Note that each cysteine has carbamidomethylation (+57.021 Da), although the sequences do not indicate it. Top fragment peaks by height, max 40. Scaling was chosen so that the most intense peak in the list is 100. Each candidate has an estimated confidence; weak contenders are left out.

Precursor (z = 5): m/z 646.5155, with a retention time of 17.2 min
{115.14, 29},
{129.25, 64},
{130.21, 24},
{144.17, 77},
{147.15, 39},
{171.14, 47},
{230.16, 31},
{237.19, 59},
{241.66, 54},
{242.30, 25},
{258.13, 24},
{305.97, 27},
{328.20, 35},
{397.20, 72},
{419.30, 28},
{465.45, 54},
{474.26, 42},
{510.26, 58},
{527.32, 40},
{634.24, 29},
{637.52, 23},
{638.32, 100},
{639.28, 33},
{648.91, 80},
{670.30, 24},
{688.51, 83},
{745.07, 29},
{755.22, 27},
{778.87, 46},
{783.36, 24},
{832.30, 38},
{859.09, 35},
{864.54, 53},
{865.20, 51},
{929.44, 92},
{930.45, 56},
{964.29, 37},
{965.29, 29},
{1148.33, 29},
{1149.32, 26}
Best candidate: VHCIQPCADSVKDETISSNSAPTKEDVLK (confident, 99%)
Molecular formula: C134H222N38O50S2
Intensity explained: 51%
Cleavages seen: 12 of 28
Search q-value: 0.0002
Protein match: Integrator complex subunit 9 (IntS9, Q95TS5)
Protein positions: 548-576
Taxon: Drosophila melanogaster
Assignments:
y1 147.15
b2 237.19
b3 397.20
y8^2 465.45
y4 474.26
b4 510.26
b11^2 634.24
b5 638.32
b5 M+1 639.28
y13^2 688.51
y14^2 745.07
y21^3 755.22
y22^3 778.87
y23^3 or y7 832.30
y24^3 864.54
y8 929.44
y8 M+1 930.45

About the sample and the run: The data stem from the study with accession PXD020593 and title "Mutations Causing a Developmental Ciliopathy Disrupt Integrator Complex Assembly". Organisms in this study: Drosophila melanogaster and Homo sapiens. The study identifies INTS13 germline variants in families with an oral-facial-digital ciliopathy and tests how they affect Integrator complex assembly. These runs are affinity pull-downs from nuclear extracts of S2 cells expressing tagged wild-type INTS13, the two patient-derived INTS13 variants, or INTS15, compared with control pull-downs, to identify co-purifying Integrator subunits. The enzyme used for digestion was trypsin. Which instrument? Orbitrap Fusion. Fragment masses are of low resolution, good to about 0.5 m/z.